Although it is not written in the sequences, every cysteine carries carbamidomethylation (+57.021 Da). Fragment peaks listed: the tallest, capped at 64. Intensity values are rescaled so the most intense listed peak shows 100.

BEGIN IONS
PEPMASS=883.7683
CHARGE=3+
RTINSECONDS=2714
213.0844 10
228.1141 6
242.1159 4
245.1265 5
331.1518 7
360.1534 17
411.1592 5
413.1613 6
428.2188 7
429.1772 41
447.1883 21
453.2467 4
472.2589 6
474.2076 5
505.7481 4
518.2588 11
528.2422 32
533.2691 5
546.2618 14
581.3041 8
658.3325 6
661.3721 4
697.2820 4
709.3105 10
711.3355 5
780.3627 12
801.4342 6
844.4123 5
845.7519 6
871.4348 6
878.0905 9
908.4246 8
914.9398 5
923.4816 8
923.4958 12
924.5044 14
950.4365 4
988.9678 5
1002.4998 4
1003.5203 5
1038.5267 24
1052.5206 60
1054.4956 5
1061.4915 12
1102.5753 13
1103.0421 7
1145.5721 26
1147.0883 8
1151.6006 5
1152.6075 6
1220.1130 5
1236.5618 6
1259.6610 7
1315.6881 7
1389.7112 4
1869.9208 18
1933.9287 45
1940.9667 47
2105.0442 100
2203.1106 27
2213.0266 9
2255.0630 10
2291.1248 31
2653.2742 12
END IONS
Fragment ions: 581.3041 is y4 | 923.4958 is y8 | 1038.5267 is y9 | 1151.6006 is y10 | 871.4348 is y15^2 | 1869.9208 is y16 | 1940.9667 is y17 | 1052.5206 is y18^2 | 2203.1106 is y19 | 1145.5721 is y20^2 | 213.0844 is b2 | 360.1534 is b3 | 447.1883 is b4 | 546.2618 is b5 | 709.3105 is b6 | 780.3627 is b7 | 908.4246 is b8 | 1236.5618 is b11 | 453.2467 is y8-18^2 | 429.1772 is b4-18 | 528.2422 is b5-18 | 518.2588 is a5 | 878.0905 is precursor-17^3 | 245.1265 is int PF | 1152.6075 is y10 13C
Peptide call: DPFSVYAQAEQVYIDGALTYDRK
P(correct): 0.99
Mods: none | Error: +2.7 ppm | Matched intensity: 52% | Bonds covered: 12 of 22 | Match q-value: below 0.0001 | Source protein: Imidazolonepropionase related amidohydrolase (CCNA_02050, A0A0H3C824) | Protein positions: 446-468 | Taxon: Caulobacter vibrioides | Neutral mass: 2648.283 Da

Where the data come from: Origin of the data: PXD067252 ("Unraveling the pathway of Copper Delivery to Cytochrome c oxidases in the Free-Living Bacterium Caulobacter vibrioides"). The sample was taken from Caulobacter vibrioides NA1000. Recorded for this sample: strain: NA1000; material: whole cells. enzyme=trypsin. Measured on timsTOF Pro.